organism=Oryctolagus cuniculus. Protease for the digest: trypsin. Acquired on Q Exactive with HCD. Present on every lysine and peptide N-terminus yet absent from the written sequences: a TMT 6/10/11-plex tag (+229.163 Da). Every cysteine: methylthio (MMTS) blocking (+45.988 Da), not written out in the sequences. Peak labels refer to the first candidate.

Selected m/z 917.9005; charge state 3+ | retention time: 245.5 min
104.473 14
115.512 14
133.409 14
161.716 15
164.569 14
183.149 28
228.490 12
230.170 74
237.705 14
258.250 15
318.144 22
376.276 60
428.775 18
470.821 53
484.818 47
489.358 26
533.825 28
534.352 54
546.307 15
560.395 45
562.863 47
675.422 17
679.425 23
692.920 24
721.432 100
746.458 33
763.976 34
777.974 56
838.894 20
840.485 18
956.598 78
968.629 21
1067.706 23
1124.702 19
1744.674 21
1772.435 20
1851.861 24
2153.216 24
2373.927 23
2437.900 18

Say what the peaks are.
y1 +K = 376.276 | y2 +I = 489.358 | y3 +A = 560.395 | y4 +D = 675.422 | y5 +A = 746.458 | y7 +PI = 956.598 | b5 = 968.629 | b5(2+) = 484.818 | b6 +V = 1067.706 | b6(2+) = 534.352 | b7(2+) +G = 562.863 | b9(2+) +PY = 692.920 | b10(2+) +G = 721.432 | b11(2+) +L = 777.974 | y8-H2O(2+) = 533.825 | int(GPY) = 318.144 | cleaved tag = 230.170

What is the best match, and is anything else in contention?
KGPNIVGPYGLLQPIADAIK, very high

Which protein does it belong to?
NADH-ubiquinone oxidoreductase chain 1 (MT-ND1, O79427), residues 35 to 54 (other genes whose proteins hold it: 1).